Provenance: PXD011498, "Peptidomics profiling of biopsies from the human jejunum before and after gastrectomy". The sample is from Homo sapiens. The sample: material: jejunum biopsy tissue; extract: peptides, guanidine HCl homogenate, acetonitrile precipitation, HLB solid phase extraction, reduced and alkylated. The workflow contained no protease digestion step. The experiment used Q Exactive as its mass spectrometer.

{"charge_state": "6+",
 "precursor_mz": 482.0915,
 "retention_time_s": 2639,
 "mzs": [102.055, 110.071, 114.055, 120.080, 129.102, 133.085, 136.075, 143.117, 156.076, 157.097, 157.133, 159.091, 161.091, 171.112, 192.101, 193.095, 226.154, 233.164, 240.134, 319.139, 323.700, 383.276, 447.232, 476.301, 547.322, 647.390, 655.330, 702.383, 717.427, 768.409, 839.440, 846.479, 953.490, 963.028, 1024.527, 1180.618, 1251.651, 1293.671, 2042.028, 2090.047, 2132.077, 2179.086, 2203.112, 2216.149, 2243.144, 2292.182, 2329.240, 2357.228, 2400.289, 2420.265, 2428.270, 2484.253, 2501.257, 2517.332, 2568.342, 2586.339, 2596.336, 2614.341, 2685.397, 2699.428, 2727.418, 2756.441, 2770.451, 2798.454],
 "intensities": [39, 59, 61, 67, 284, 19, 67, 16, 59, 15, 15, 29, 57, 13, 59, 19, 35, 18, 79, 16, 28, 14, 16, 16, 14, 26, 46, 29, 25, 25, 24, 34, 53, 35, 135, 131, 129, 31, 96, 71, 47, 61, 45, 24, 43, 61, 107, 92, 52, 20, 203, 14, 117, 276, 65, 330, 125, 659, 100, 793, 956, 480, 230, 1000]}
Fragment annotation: y2 (161.091), y17 (2042.028), y18 (2179.086), y19 (2292.182), y20 (2420.265), y21 (2517.332), b1 (114.055), b7 (846.479), b20 (2501.257), b21 (2614.341), b22 (2727.418), b23 (2798.454), y23-18 (2756.441), b21-18 (2596.336), a21 (2586.339), a22 (2699.428), a23 (2770.451), int KP (226.154), imm E (102.055), imm H (110.071), imm F (120.080), imm Y (136.075), imm W (159.091)
Likeliest peptide: (ac)-AEKPKLHYFNARGRMESTRWLLAA
Posterior probability: 90%
Calculated mass: 2886.5075 Da
Mass error: -0.8 ppm
Matched intensity: 72%
Backbone bonds with an ion: 10 of 23
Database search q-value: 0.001
Measured neutral mass: 2886.505 Da